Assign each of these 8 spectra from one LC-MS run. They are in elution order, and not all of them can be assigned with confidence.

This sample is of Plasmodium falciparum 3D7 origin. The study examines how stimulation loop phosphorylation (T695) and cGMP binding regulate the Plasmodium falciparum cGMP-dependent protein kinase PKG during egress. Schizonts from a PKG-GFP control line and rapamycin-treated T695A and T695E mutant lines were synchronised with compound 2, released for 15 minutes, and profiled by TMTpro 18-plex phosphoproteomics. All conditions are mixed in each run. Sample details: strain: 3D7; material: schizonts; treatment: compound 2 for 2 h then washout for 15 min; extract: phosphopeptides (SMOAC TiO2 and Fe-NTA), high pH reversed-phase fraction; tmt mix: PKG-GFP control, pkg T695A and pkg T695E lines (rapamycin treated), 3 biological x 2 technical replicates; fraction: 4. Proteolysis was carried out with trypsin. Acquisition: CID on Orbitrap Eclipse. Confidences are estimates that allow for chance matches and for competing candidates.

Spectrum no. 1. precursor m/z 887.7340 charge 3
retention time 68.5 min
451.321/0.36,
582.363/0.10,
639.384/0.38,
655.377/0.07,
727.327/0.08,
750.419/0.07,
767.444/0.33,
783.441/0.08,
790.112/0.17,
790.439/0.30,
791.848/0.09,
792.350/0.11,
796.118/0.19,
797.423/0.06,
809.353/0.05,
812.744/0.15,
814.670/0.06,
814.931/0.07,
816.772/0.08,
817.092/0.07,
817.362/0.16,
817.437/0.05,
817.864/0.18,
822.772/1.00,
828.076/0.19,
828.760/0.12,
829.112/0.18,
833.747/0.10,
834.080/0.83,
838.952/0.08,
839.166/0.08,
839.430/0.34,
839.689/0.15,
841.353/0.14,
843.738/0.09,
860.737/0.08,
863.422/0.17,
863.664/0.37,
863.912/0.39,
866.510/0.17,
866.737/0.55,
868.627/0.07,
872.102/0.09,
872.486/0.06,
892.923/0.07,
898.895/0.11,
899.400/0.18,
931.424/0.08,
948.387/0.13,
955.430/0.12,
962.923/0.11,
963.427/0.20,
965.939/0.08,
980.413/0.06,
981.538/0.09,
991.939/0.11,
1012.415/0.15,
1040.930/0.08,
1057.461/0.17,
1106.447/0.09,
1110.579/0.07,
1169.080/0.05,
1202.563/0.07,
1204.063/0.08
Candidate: [TMTpro]-M[Oxidation]LS[Phospho]YHM[Oxidation]DEQEDVQGMK[TMTpro]
Estimated probability: 0.99
Mods: a TMTpro tag on the N-terminus, oxidation on M1, phosphorylation on S3, oxidation on M6 and a TMTpro tag on K16
Neutral mass: 2660.180 Da
What each peak is:
451.321/0.36 y1,
582.363/0.10 y2,
639.384/0.38 y3,
655.377/0.07 n/a,
727.327/0.08 b9-H3PO4++,
750.419/0.07 y4-NH3,
767.444/0.33 y4,
783.441/0.08 n/a,
790.112/0.17 n/a,
790.439/0.30 n/a,
791.848/0.09 b10-H3PO4++,
792.350/0.11 b10-H3PO4++ isotope,
796.118/0.19 n/a,
797.423/0.06 b4-H3PO4,
809.353/0.05 n/a,
812.744/0.15 n/a,
814.670/0.06 n/a,
814.931/0.07 n/a,
816.772/0.08 n/a,
817.092/0.07 n/a,
817.362/0.16 n/a,
817.437/0.05 n/a,
817.864/0.18 n/a,
822.772/1.00 n/a,
828.076/0.19 n/a,
828.760/0.12 n/a,
829.112/0.18 n/a,
833.747/0.10 n/a,
834.080/0.83 n/a,
838.952/0.08 n/a,
839.166/0.08 n/a,
839.430/0.34 n/a,
839.689/0.15 n/a,
841.353/0.14 n/a,
843.738/0.09 n/a,
860.737/0.08 n/a,
863.422/0.17 n/a,
863.664/0.37 n/a,
863.912/0.39 n/a,
866.510/0.17 y5,
866.737/0.55 n/a,
868.627/0.07 n/a,
872.102/0.09 n/a,
872.486/0.06 n/a,
892.923/0.07 n/a,
898.895/0.11 b12-H3PO4++,
899.400/0.18 b12-H3PO4++ isotope,
931.424/0.08 n/a,
948.387/0.13 n/a,
955.430/0.12 n/a,
962.923/0.11 b13-H3PO4++,
963.427/0.20 b13-H3PO4++ isotope,
965.939/0.08 n/a,
980.413/0.06 n/a,
981.538/0.09 y6,
991.939/0.11 n/a,
1012.415/0.15 n/a,
1040.930/0.08 n/a,
1057.461/0.17 n/a,
1106.447/0.09 n/a,
1110.579/0.07 y7,
1169.080/0.05 n/a,
1202.563/0.07 n/a,
1204.063/0.08 n/a

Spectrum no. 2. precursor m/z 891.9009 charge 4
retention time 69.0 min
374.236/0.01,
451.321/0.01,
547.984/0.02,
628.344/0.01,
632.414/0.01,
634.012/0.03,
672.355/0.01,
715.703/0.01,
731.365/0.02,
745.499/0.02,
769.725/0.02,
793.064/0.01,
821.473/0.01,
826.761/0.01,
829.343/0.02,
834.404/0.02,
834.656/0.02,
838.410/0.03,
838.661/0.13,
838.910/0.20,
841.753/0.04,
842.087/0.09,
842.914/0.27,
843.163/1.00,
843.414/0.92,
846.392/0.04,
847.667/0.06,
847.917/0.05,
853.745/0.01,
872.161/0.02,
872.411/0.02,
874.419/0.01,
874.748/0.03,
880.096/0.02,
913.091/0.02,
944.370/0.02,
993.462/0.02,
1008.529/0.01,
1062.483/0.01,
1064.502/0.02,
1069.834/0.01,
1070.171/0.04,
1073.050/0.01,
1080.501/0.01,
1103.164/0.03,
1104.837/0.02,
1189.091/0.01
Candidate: [TMTpro]-S[Phospho]QNDDFSY[Phospho]EDEEEMNRNNK[TMTpro]K[TMTpro]
Estimated probability: 0.50
Alternative assignments: [TMTpro]-S[Phospho]QNDDFS[Phospho]YEDEEEMNRNNK[TMTpro]K[TMTpro] (0.35)
The doubt is over which residue is modified.
Neutral mass: 3563.574 Da
What each peak is (top candidate):
374.236/0.01 n/a,
451.321/0.01 y1,
547.984/0.02 y8+++,
628.344/0.01 n/a,
632.414/0.01 n/a,
634.012/0.03 y10+++,
672.355/0.01 y11+++,
715.703/0.01 n/a,
731.365/0.02 b4-H3PO4,
745.499/0.02 n/a,
769.725/0.02 n/a,
793.064/0.01 n/a,
821.473/0.01 y8++,
826.761/0.01 n/a,
829.343/0.02 b4,
834.404/0.02 n/a,
834.656/0.02 n/a,
838.410/0.03 n/a,
838.661/0.13 n/a,
838.910/0.20 n/a,
841.753/0.04 n/a,
842.087/0.09 n/a,
842.914/0.27 n/a,
843.163/1.00 n/a,
843.414/0.92 n/a,
846.392/0.04 b5-H3PO4,
847.667/0.06 n/a,
847.917/0.05 n/a,
853.745/0.01 n/a,
872.161/0.02 n/a,
872.411/0.02 n/a,
874.419/0.01 y15+++,
874.748/0.03 y15+++ isotope,
880.096/0.02 n/a,
913.091/0.02 n/a,
944.370/0.02 b5,
993.462/0.02 b6-H3PO4,
1008.529/0.01 n/a,
1062.483/0.01 n/a,
1064.502/0.02 n/a,
1069.834/0.01 n/a,
1070.171/0.04 n/a,
1073.050/0.01 n/a,
1080.501/0.01 b7-H3PO4,
1103.164/0.03 n/a,
1104.837/0.02 n/a,
1189.091/0.01 n/a

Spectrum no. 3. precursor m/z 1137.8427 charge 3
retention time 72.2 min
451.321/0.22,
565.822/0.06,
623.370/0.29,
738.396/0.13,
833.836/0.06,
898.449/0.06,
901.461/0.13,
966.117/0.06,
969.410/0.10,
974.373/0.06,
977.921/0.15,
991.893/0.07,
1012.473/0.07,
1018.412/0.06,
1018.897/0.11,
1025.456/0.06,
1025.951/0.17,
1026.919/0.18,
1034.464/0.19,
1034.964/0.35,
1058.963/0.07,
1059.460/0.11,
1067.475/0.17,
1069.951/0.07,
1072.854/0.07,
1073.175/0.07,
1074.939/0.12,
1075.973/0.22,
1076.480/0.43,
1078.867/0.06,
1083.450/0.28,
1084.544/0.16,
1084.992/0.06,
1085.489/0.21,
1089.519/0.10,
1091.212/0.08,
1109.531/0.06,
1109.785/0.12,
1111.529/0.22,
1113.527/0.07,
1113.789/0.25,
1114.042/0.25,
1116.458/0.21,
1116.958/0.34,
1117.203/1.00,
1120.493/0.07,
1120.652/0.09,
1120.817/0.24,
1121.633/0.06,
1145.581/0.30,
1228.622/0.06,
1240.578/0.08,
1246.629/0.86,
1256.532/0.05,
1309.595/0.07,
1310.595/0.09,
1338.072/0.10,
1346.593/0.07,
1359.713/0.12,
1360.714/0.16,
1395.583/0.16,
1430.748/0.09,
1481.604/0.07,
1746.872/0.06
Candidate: [TMTpro]-HNNNNNNNSS[Phospho]GDNSNAITPFYDGDK[TMTpro]
Estimated probability: 0.50
Alternative assignments: [TMTpro]-HNNNNNNNS[Phospho]SGDNSNAITPFYDGDK[TMTpro] (0.35); [TMTpro]-HNNNNNNNSSGDNS[Phospho]NAITPFYDGDK[TMTpro] (0.10)
The doubt is over which residue is modified.
Neutral mass: 3410.506 Da
What each peak is (top candidate):
451.321/0.22 y1,
565.822/0.06 n/a,
623.370/0.29 y3,
738.396/0.13 y4,
833.836/0.06 b12++,
898.449/0.06 b5,
901.461/0.13 y5,
966.117/0.06 n/a,
969.410/0.10 n/a,
974.373/0.06 n/a,
977.921/0.15 b16-H3PO4++,
991.893/0.07 n/a,
1012.473/0.07 n/a,
1018.412/0.06 n/a,
1018.897/0.11 n/a,
1025.456/0.06 n/a,
1025.951/0.17 n/a,
1026.919/0.18 n/a,
1034.464/0.19 b17-H3PO4++,
1034.964/0.35 b17-H3PO4++ isotope,
1058.963/0.07 n/a,
1059.460/0.11 n/a,
1067.475/0.17 n/a,
1069.951/0.07 n/a,
1072.854/0.07 n/a,
1073.175/0.07 n/a,
1074.939/0.12 b17-NH3++,
1075.973/0.22 n/a,
1076.480/0.43 n/a,
1078.867/0.06 n/a,
1083.450/0.28 b17++,
1084.544/0.16 n/a,
1084.992/0.06 b18-H3PO4++,
1085.489/0.21 n/a,
1089.519/0.10 n/a,
1091.212/0.08 n/a,
1109.531/0.06 n/a,
1109.785/0.12 n/a,
1111.529/0.22 n/a,
1113.527/0.07 n/a,
1113.789/0.25 n/a,
1114.042/0.25 n/a,
1116.458/0.21 n/a,
1116.958/0.34 n/a,
1117.203/1.00 n/a,
1120.493/0.07 n/a,
1120.652/0.09 n/a,
1120.817/0.24 n/a,
1121.633/0.06 n/a,
1145.581/0.30 y7,
1228.622/0.06 y8-H2O,
1240.578/0.08 b8,
1246.629/0.86 y8,
1256.532/0.05 n/a,
1309.595/0.07 b9-H2O,
1310.595/0.09 b9-H2O isotope,
1338.072/0.10 n/a,
1346.593/0.07 n/a,
1359.713/0.12 y9,
1360.714/0.16 y9 isotope,
1395.583/0.16 n/a,
1430.748/0.09 y10,
1481.604/0.07 n/a,
1746.872/0.06 n/a

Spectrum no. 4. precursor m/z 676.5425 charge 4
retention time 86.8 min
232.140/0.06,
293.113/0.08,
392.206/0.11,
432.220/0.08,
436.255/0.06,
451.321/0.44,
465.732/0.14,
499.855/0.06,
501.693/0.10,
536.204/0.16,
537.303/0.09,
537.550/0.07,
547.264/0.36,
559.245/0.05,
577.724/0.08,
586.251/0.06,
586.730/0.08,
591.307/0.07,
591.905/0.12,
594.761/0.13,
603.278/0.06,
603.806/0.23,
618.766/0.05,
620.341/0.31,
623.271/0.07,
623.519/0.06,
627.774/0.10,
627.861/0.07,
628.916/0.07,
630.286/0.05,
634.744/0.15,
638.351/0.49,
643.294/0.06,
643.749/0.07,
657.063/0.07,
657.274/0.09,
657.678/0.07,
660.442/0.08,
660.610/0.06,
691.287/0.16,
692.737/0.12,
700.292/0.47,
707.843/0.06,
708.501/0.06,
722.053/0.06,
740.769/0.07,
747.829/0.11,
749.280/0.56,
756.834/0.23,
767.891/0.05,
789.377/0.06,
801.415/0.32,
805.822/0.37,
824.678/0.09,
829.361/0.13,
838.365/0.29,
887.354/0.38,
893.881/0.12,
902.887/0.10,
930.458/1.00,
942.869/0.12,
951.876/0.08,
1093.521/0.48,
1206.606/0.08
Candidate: [TMTpro]-MTTYEYILNTS[Phospho]HHS[Phospho]EAEGR
Estimated probability: 0.98
Mods: a TMTpro tag on the N-terminus, phosphorylation on S11 and phosphorylation on S14
Neutral mass: 2702.141 Da
What each peak is:
232.140/0.06 y2,
293.113/0.08 int YE,
392.206/0.11 n/a,
432.220/0.08 y4,
436.255/0.06 b1,
451.321/0.44 n/a,
465.732/0.14 n/a,
499.855/0.06 y12+++,
501.693/0.10 y8++,
536.204/0.16 y9-H3PO4++,
537.303/0.09 b2,
537.550/0.07 y13+++,
547.264/0.36 n/a,
559.245/0.05 n/a,
577.724/0.08 n/a,
586.251/0.06 n/a,
586.730/0.08 y10-H3PO4++,
591.307/0.07 n/a,
591.905/0.12 y14+++,
594.761/0.13 n/a,
603.278/0.06 n/a,
603.806/0.23 n/a,
618.766/0.05 n/a,
620.341/0.31 b3-H2O,
623.271/0.07 n/a,
623.519/0.06 n/a,
627.774/0.10 n/a,
627.861/0.07 n/a,
628.916/0.07 n/a,
630.286/0.05 y6-H3PO4,
634.744/0.15 n/a,
638.351/0.49 b3,
643.294/0.06 n/a,
643.749/0.07 y11-H3PO4++,
657.063/0.07 n/a,
657.274/0.09 n/a,
657.678/0.07 n/a,
660.442/0.08 n/a,
660.610/0.06 n/a,
691.287/0.16 n/a,
692.737/0.12 y11++,
700.292/0.47 y12-H3PO4++,
707.843/0.06 n/a,
708.501/0.06 n/a,
722.053/0.06 n/a,
740.769/0.07 y12-NH3++,
747.829/0.11 n/a,
749.280/0.56 y12++,
756.834/0.23 y13-H3PO4++,
767.891/0.05 n/a,
789.377/0.06 n/a,
801.415/0.32 b4,
805.822/0.37 y13++,
824.678/0.09 b17+++,
829.361/0.13 n/a,
838.365/0.29 y14-H3PO4++,
887.354/0.38 y14++,
893.881/0.12 n/a,
902.887/0.10 y15-H3PO4++,
930.458/1.00 b5,
942.869/0.12 y15-H2O++,
951.876/0.08 y15++,
1093.521/0.48 b6,
1206.606/0.08 b7

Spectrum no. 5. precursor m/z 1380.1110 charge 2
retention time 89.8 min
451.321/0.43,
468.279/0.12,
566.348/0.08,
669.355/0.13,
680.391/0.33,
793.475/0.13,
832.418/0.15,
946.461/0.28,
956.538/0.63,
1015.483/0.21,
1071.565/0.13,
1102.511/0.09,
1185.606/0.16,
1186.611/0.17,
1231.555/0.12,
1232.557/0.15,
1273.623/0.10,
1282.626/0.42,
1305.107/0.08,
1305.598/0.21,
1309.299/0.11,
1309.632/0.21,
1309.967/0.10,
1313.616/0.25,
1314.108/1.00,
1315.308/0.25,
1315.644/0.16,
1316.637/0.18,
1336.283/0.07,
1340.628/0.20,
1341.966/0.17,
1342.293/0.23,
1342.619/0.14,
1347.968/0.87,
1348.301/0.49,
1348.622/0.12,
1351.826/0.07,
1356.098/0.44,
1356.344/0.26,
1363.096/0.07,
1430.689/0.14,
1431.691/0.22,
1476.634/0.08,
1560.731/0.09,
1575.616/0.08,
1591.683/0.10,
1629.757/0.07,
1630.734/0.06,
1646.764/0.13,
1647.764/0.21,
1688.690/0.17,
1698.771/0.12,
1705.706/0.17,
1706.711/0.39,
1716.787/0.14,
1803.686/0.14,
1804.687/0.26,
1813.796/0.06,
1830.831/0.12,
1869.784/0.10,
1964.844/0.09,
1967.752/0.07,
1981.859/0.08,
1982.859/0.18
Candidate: [TMTpro]-YSNYNS[Phospho]SENMNDYINDK[TMTpro]
Estimated probability: 0.95
Mods: a TMTpro tag on the N-terminus, phosphorylation on S6 and a TMTpro tag on K17
Neutral mass: 2758.207 Da
What each peak is:
451.321/0.43 y1,
468.279/0.12 b1,
566.348/0.08 y2,
669.355/0.13 b3,
680.391/0.33 y3,
793.475/0.13 y4,
832.418/0.15 b4,
946.461/0.28 b5,
956.538/0.63 y5,
1015.483/0.21 b6-H3PO4,
1071.565/0.13 y6,
1102.511/0.09 b7-H3PO4,
1185.606/0.16 y7,
1186.611/0.17 y7 isotope,
1231.555/0.12 b8-H3PO4,
1232.557/0.15 b8-H3PO4 isotope,
1273.623/0.10 n/a,
1282.626/0.42 n/a,
1305.107/0.08 n/a,
1305.598/0.21 n/a,
1309.299/0.11 n/a,
1309.632/0.21 n/a,
1309.967/0.10 n/a,
1313.616/0.25 n/a,
1314.108/1.00 n/a,
1315.308/0.25 n/a,
1315.644/0.16 n/a,
1316.637/0.18 n/a,
1336.283/0.07 n/a,
1340.628/0.20 n/a,
1341.966/0.17 n/a,
1342.293/0.23 n/a,
1342.619/0.14 n/a,
1347.968/0.87 n/a,
1348.301/0.49 n/a,
1348.622/0.12 n/a,
1351.826/0.07 n/a,
1356.098/0.44 n/a,
1356.344/0.26 n/a,
1363.096/0.07 n/a,
1430.689/0.14 y9,
1431.691/0.22 y9 isotope,
1476.634/0.08 b10-H3PO4,
1560.731/0.09 n/a,
1575.616/0.08 n/a,
1591.683/0.10 n/a,
1629.757/0.07 n/a,
1630.734/0.06 n/a,
1646.764/0.13 y11,
1647.764/0.21 y11 isotope,
1688.690/0.17 n/a,
1698.771/0.12 n/a,
1705.706/0.17 b12-H3PO4,
1706.711/0.39 n/a,
1716.787/0.14 n/a,
1803.686/0.14 b12,
1804.687/0.26 b12 isotope,
1813.796/0.06 n/a,
1830.831/0.12 n/a,
1869.784/0.10 n/a,
1964.844/0.09 n/a,
1967.752/0.07 n/a,
1981.859/0.08 b14-H3PO4,
1982.859/0.18 b14-H3PO4 isotope

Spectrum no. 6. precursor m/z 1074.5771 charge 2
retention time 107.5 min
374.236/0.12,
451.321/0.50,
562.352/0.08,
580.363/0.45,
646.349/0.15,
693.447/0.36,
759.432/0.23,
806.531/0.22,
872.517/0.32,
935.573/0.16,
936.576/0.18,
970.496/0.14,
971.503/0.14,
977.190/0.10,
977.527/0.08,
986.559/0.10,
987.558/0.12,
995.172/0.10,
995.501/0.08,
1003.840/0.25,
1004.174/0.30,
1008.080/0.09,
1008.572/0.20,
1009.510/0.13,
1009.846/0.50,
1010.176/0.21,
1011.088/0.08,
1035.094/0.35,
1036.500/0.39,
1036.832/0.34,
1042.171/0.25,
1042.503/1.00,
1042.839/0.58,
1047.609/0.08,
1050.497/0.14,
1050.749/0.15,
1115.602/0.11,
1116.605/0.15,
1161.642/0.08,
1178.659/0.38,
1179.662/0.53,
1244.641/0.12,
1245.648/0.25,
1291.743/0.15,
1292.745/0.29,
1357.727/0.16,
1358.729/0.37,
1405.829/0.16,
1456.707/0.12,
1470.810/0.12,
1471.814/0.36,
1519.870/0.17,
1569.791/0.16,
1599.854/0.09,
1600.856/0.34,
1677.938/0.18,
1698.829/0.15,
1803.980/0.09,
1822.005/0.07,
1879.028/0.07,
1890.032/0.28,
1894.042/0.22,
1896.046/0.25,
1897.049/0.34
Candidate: [TMTpro]-S[Phospho]SANLINEEIIEK[TMTpro]
Estimated probability: 0.90
Alternative assignments: [TMTpro]-SS[Phospho]ANLINEEIIEK[TMTpro] (0.10)
The doubt is over which residue is modified.
Mods: a TMTpro tag on the N-terminus, phosphorylation on S1 and a TMTpro tag on K13
Neutral mass: 2147.140 Da
What each peak is (top candidate):
374.236/0.12 n/a,
451.321/0.50 y1,
562.352/0.08 y2-H2O,
580.363/0.45 y2,
646.349/0.15 b4-H3PO4,
693.447/0.36 y3,
759.432/0.23 b5-H3PO4,
806.531/0.22 y4,
872.517/0.32 b6-H3PO4,
935.573/0.16 y5,
936.576/0.18 y5 isotope,
970.496/0.14 b6,
971.503/0.14 b6 isotope,
977.190/0.10 n/a,
977.527/0.08 n/a,
986.559/0.10 b7-H3PO4,
987.558/0.12 b7-H3PO4 isotope,
995.172/0.10 n/a,
995.501/0.08 n/a,
1003.840/0.25 n/a,
1004.174/0.30 n/a,
1008.080/0.09 n/a,
1008.572/0.20 n/a,
1009.510/0.13 n/a,
1009.846/0.50 n/a,
1010.176/0.21 n/a,
1011.088/0.08 n/a,
1035.094/0.35 n/a,
1036.500/0.39 n/a,
1036.832/0.34 n/a,
1042.171/0.25 n/a,
1042.503/1.00 n/a,
1042.839/0.58 n/a,
1047.609/0.08 n/a,
1050.497/0.14 n/a,
1050.749/0.15 n/a,
1115.602/0.11 b8-H3PO4,
1116.605/0.15 b8-H3PO4 isotope,
1161.642/0.08 y7-NH3,
1178.659/0.38 y7,
1179.662/0.53 y7 isotope,
1244.641/0.12 b9-H3PO4,
1245.648/0.25 n/a,
1291.743/0.15 y8,
1292.745/0.29 n/a,
1357.727/0.16 b10-H3PO4,
1358.729/0.37 n/a,
1405.829/0.16 n/a,
1456.707/0.12 n/a,
1470.810/0.12 b11-H3PO4,
1471.814/0.36 n/a,
1519.870/0.17 n/a,
1569.791/0.16 n/a,
1599.854/0.09 b12-H3PO4,
1600.856/0.34 n/a,
1677.938/0.18 n/a,
1698.829/0.15 n/a,
1803.980/0.09 n/a,
1822.005/0.07 n/a,
1879.028/0.07 n/a,
1890.032/0.28 n/a,
1894.042/0.22 n/a,
1896.046/0.25 n/a,
1897.049/0.34 n/a

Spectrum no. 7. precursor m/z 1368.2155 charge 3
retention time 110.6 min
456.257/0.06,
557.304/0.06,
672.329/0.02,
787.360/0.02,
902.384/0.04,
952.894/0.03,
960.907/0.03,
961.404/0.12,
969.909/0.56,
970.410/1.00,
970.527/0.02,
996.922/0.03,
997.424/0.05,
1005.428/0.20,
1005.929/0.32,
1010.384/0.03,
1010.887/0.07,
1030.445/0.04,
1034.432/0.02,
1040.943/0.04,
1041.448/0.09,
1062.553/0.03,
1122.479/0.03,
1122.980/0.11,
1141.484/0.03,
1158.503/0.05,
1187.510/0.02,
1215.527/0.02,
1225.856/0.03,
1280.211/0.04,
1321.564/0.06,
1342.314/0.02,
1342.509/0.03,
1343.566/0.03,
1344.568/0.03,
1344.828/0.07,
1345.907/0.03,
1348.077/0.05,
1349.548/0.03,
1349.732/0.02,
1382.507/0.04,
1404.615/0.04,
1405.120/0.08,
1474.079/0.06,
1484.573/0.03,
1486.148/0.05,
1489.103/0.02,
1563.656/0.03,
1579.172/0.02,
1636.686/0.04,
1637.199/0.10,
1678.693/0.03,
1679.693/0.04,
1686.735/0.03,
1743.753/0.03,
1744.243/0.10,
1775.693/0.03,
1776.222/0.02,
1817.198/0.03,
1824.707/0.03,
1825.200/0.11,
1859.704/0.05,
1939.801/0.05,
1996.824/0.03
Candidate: [Acetyl]-GSY[Phospho]GMDVDDAYLHQGQYAAPYDNQYQQDDDTPSPR
Estimated probability: 0.35
Alternative assignments: [Acetyl]-GSYGMDVDDAY[Phospho]LHQGQYAAPYDNQYQQDDDTPSPR (0.30); [Acetyl]-GS[Phospho]YGMDVDDAYLHQGQYAAPYDNQYQQDDDTPSPR (0.20)
The doubt is over which residue is modified.
Neutral mass: 4101.625 Da
What each peak is (top candidate):
456.257/0.06 y4,
557.304/0.06 y5,
672.329/0.02 y6,
787.360/0.02 y7,
902.384/0.04 y8,
952.894/0.03 n/a,
960.907/0.03 y16-H2O++,
961.404/0.12 y16-NH3++,
969.909/0.56 y16++,
970.410/1.00 y16++ isotope,
970.527/0.02 n/a,
996.922/0.03 y17-NH3++,
997.424/0.05 y17-NH3++ isotope,
1005.428/0.20 y17++,
1005.929/0.32 y17++ isotope,
1010.384/0.03 n/a,
1010.887/0.07 n/a,
1030.445/0.04 y9,
1034.432/0.02 n/a,
1040.943/0.04 y18++,
1041.448/0.09 n/a,
1062.553/0.03 n/a,
1122.479/0.03 y19++,
1122.980/0.11 n/a,
1141.484/0.03 y10-NH3,
1158.503/0.05 y10,
1187.510/0.02 n/a,
1215.527/0.02 n/a,
1225.856/0.03 n/a,
1280.211/0.04 n/a,
1321.564/0.06 y11,
1342.314/0.02 n/a,
1342.509/0.03 n/a,
1343.566/0.03 n/a,
1344.568/0.03 n/a,
1344.828/0.07 n/a,
1345.907/0.03 n/a,
1348.077/0.05 n/a,
1349.548/0.03 n/a,
1349.732/0.02 n/a,
1382.507/0.04 n/a,
1404.615/0.04 n/a,
1405.120/0.08 n/a,
1474.079/0.06 n/a,
1484.573/0.03 n/a,
1486.148/0.05 n/a,
1489.103/0.02 n/a,
1563.656/0.03 y13,
1579.172/0.02 n/a,
1636.686/0.04 n/a,
1637.199/0.10 n/a,
1678.693/0.03 y14,
1679.693/0.04 y14 isotope,
1686.735/0.03 n/a,
1743.753/0.03 n/a,
1744.243/0.10 n/a,
1775.693/0.03 n/a,
1776.222/0.02 n/a,
1817.198/0.03 n/a,
1824.707/0.03 n/a,
1825.200/0.11 n/a,
1859.704/0.05 b16,
1939.801/0.05 n/a,
1996.824/0.03 n/a

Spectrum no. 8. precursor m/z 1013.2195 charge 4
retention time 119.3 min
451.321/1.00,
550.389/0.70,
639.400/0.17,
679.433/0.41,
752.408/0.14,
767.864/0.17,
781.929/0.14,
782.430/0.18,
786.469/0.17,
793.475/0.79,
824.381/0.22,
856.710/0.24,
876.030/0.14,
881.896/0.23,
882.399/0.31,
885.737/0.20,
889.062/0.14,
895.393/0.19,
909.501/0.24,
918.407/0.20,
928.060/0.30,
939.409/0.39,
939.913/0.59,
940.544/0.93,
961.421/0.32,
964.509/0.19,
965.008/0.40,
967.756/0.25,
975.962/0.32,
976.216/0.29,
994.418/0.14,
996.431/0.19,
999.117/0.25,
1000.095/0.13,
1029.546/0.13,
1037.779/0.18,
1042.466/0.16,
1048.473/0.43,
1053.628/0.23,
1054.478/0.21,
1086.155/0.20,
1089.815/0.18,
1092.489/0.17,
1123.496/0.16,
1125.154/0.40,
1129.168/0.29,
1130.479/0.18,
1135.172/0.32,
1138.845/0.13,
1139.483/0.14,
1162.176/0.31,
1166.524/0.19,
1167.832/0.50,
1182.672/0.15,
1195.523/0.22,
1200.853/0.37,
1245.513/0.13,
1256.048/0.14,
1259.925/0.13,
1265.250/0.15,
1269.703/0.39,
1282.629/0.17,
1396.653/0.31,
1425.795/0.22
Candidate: [TMTpro]-NTFLENEEDHNDDNSS[Phospho]ELHGVSEIFNEVK[TMTpro]
Estimated probability: 0.65
Alternative assignments: [TMTpro]-NTFLENEEDHNDDNS[Phospho]SELHGVSEIFNEVK[TMTpro] (0.30)
The doubt is over which residue is modified.
Neutral mass: 4048.849 Da
What each peak is (top candidate):
451.321/1.00 y1,
550.389/0.70 y2,
639.400/0.17 n/a,
679.433/0.41 y3,
752.408/0.14 n/a,
767.864/0.17 n/a,
781.929/0.14 y11++,
782.430/0.18 y11++ isotope,
786.469/0.17 n/a,
793.475/0.79 y4,
824.381/0.22 b11++,
856.710/0.24 n/a,
876.030/0.14 n/a,
881.896/0.23 b12++,
882.399/0.31 b12++ isotope,
885.737/0.20 n/a,
889.062/0.14 n/a,
895.393/0.19 n/a,
909.501/0.24 b5,
918.407/0.20 n/a,
928.060/0.30 n/a,
939.409/0.39 b13++,
939.913/0.59 b13++ isotope,
940.544/0.93 y5,
961.421/0.32 n/a,
964.509/0.19 n/a,
965.008/0.40 n/a,
967.756/0.25 n/a,
975.962/0.32 n/a,
976.216/0.29 n/a,
994.418/0.14 n/a,
996.431/0.19 b14++,
999.117/0.25 n/a,
1000.095/0.13 n/a,
1029.546/0.13 n/a,
1037.779/0.18 n/a,
1042.466/0.16 n/a,
1048.473/0.43 n/a,
1053.628/0.23 y6,
1054.478/0.21 n/a,
1086.155/0.20 n/a,
1089.815/0.18 n/a,
1092.489/0.17 n/a,
1123.496/0.16 n/a,
1125.154/0.40 n/a,
1129.168/0.29 n/a,
1130.479/0.18 n/a,
1135.172/0.32 n/a,
1138.845/0.13 n/a,
1139.483/0.14 n/a,
1162.176/0.31 n/a,
1166.524/0.19 n/a,
1167.832/0.50 n/a,
1182.672/0.15 y7,
1195.523/0.22 b18-H3PO4++,
1200.853/0.37 n/a,
1245.513/0.13 n/a,
1256.048/0.14 n/a,
1259.925/0.13 n/a,
1265.250/0.15 n/a,
1269.703/0.39 y8,
1282.629/0.17 n/a,
1396.653/0.31 b9,
1425.795/0.22 y10